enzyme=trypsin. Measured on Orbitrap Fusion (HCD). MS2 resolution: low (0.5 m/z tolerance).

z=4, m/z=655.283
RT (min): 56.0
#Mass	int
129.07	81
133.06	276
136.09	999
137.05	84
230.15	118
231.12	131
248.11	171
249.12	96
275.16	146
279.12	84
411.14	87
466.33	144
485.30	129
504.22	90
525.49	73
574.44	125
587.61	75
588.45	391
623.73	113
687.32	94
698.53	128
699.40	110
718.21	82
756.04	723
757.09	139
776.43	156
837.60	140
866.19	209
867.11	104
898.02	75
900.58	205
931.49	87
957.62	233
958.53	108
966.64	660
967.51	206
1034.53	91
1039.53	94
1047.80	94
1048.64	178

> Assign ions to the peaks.
- 133.06: y1 +N
- 248.11: y2 +D
- 411.14: y3 +Y
- 687.32: y5 +YL
- 275.16: b2 +HH
- 931.49: b7
- 588.45: b9^2 +PF
- 698.53: b11^2 +YG
- 756.04: b12^2 +D
- 837.60: b13^2 +Y
- 866.19: b14^2 +G
- 966.64: b16^2 +SN
- 1047.80: b17^2 +Y
- 230.15: y2-H2O
- 231.12: y2-NH3
- 900.58: b15-H2O^2
- 957.62: b16-H2O^2
- 466.33: b7^2 or b11^3
- 136.09: imm Y

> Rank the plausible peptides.
HHSHREFPFYGDYGSNYLYDN
Posterior probability: 0.99
Close rivals: none in contention

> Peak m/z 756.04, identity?
The ion at m/z 756.04 is b12^2, corresponding to the first 12 residues (HHSHREFPFYGD), charge 2+.